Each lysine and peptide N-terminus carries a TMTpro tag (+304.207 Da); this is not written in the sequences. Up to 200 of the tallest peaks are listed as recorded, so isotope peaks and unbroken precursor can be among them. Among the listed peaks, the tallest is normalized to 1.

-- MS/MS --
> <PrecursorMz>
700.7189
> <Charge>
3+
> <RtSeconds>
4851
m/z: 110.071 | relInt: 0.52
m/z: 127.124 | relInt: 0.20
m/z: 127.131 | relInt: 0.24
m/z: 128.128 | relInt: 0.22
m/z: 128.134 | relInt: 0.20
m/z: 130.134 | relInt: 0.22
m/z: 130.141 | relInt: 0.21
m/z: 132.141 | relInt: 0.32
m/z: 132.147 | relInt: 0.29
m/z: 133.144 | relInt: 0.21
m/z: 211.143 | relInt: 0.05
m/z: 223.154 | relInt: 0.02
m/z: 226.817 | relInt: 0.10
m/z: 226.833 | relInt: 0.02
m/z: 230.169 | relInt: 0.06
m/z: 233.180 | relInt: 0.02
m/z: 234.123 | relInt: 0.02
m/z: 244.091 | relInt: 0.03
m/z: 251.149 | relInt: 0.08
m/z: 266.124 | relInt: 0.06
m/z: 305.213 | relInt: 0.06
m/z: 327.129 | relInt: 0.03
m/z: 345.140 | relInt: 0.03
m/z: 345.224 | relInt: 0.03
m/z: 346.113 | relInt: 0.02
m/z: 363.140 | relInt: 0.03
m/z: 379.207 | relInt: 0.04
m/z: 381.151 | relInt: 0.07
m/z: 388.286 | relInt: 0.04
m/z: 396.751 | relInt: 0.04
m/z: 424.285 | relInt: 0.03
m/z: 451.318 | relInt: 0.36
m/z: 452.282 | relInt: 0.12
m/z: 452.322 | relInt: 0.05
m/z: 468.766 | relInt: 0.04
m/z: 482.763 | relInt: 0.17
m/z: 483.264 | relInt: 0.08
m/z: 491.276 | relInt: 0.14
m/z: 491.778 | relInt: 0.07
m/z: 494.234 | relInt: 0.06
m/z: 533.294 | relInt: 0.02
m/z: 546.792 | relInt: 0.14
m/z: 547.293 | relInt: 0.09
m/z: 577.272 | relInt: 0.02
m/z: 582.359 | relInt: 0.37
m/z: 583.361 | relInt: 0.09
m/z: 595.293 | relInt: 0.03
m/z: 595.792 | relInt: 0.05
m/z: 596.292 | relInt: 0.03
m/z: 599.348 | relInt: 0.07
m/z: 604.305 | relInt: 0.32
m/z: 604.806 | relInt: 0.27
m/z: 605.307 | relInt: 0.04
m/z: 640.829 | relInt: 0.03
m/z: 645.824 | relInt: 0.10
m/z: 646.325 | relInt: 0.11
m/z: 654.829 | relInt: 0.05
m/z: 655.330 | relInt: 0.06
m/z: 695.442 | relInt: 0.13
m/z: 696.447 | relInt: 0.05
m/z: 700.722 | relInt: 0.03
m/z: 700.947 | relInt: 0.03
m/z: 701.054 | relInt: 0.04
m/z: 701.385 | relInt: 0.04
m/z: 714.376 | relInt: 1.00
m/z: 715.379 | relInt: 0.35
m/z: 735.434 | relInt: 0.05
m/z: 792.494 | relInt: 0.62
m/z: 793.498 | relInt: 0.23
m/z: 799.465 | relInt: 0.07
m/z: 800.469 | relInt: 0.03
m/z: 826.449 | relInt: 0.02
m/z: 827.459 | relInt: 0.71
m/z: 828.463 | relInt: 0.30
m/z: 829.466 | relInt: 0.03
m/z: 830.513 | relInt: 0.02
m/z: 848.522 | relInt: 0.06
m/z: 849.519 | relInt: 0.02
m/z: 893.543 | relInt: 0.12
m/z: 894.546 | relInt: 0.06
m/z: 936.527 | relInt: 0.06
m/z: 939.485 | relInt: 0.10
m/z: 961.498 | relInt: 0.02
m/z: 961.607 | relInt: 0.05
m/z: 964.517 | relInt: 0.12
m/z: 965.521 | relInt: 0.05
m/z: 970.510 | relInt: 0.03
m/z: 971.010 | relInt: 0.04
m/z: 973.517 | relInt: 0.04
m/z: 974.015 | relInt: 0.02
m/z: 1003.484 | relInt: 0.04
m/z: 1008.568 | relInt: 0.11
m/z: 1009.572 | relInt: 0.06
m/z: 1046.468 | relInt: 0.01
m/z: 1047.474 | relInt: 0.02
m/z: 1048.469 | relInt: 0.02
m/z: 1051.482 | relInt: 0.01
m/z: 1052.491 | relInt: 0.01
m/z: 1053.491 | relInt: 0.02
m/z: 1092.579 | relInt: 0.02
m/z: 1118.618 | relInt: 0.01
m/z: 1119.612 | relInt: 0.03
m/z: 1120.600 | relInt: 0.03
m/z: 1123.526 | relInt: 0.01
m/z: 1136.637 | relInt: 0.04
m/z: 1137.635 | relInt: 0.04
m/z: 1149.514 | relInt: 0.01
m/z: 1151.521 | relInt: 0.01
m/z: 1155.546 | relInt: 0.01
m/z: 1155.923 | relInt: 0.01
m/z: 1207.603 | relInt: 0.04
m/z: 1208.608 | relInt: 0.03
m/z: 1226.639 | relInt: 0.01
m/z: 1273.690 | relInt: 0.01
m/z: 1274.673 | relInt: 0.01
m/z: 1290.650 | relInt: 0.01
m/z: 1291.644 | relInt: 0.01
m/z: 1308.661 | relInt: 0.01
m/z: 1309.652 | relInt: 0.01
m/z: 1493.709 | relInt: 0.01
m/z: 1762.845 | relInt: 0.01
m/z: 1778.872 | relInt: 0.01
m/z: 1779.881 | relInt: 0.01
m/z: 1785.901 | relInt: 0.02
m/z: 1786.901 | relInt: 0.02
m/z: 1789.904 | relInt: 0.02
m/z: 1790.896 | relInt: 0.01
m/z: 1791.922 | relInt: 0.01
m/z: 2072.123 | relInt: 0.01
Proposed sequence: FFDLHQDTPLMK
How sure: 0.99
Molecular formula: C85[13C]14H152N18[15N]4O25S
Precursor error: -1.1 ppm
Share of listed intensity explained: 87%
Bond coverage: 11 of 11
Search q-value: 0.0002
Order not shown by the fragments: none
Interpreted peaks:
m/z 110.071: H immonium
m/z 127.124: tag reporter
m/z 127.131: tag reporter
m/z 128.128: tag reporter
m/z 128.134: tag reporter
m/z 130.134: tag reporter
m/z 130.141: tag reporter
m/z 132.141: tag reporter
m/z 132.147: tag reporter
m/z 133.144: tag reporter
m/z 211.143: int(PL)
m/z 223.154: int(LH-CO)
m/z 244.091: int(QD)
m/z 251.149: int(LH)
m/z 266.124: int(HQ)
m/z 305.213: whole tag
m/z 327.129: int(QDT-H2O)
m/z 345.140: int(QDT)
m/z 379.207: int(LHQ)
m/z 381.151: int(HQD)
m/z 396.751: y4^2
m/z 424.285: a1
m/z 451.318: y1
m/z 452.282: b1
m/z 452.322: y1 isotope
m/z 482.763: b5^2
m/z 483.264: b5^2 isotope
m/z 494.234: int(DLHQ)
m/z 546.792: b6^2
m/z 547.293: b6^2 isotope
m/z 582.359: y2
m/z 583.361: y2 isotope
m/z 595.792: b7-NH3^2
m/z 596.292: b7-NH3^2 isotope
m/z 599.348: b2
m/z 604.305: b7^2
m/z 604.806: b7^2 isotope
m/z 605.307: b7^2 2nd isotope
m/z 645.824: b8-H2O^2
m/z 646.325: b8-H2O^2 isotope
m/z 654.829: b8^2
m/z 655.330: b8^2 isotope
m/z 695.442: y3
m/z 696.447: y3 isotope
m/z 700.722: precursor^3
m/z 701.054: precursor^3 isotope
m/z 701.385: precursor^3 2nd isotope
m/z 714.376: b3
m/z 715.379: b3 isotope
m/z 792.494: y4
m/z 793.498: y4 isotope
m/z 799.465: a4
m/z 800.469: a4 isotope
m/z 827.459: b4
m/z 828.463: b4 isotope
m/z 829.466: b4 2nd isotope
m/z 893.543: y5
m/z 894.546: y5 isotope
m/z 936.527: a5
m/z 964.517: b5
m/z 965.521: b5 isotope
m/z 1008.568: y6
m/z 1009.572: y6 isotope
m/z 1092.579: b6
m/z 1118.618: y7-H2O
m/z 1136.637: y7
m/z 1137.635: y7 isotope
m/z 1207.603: b7
m/z 1208.608: b7 isotope
m/z 1273.690: y8
m/z 1290.650: b8-H2O
m/z 1291.644: b8-H2O isotope
m/z 1308.661: b8
Likely interfering peptide: MVVTLIHPIAM[Oxidation]DDGLR (3+), giving y3 345.224, b4 735.434, b5 848.522, b6 961.607, y9 1003.484

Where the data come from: This one is from Bdellovibrio bacteriovorus HD100. Protease used: trypsin. The peptides were measured on Orbitrap Fusion Lumos.